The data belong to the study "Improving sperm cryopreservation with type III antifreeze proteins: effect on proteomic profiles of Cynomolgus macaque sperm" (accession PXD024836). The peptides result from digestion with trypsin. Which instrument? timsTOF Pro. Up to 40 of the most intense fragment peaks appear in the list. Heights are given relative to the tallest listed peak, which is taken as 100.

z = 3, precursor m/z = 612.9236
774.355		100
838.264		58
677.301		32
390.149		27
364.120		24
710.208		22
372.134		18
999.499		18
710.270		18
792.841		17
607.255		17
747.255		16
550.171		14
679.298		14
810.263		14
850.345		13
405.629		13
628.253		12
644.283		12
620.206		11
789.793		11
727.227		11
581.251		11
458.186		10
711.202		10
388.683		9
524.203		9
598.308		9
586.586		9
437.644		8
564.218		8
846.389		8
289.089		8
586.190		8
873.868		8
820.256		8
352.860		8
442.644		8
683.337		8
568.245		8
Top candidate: HN[Deamidated]HC[Carbamidomethyl]C[Carbamidomethyl]QPKPPC[Carbamidomethyl]C[Carbamidomethyl]IK
Confidence in the match: strong
PTMs: deamidation on N2, carbamidomethylation on C4, carbamidomethylation on C5, carbamidomethylation on C11 and carbamidomethylation on C12
Theoretical neutral mass: 1835.7688 Da
Precursor mass error: -10.8 ppm
Intensity explained: 51%
Bond coverage: 6 of 13
Observed mass: 1835.749 Da
Explained peaks:
677.301  y5
774.355  y6
999.499  y8
792.841  y12^2+
390.149  b3
710.208  b5
838.264  b6
372.134  b3-H2O
820.256  b6-H2O
607.255  precursor-NH3^3+
628.253  internal PPC[Carbamidomethyl]C[Carbamidomethyl]I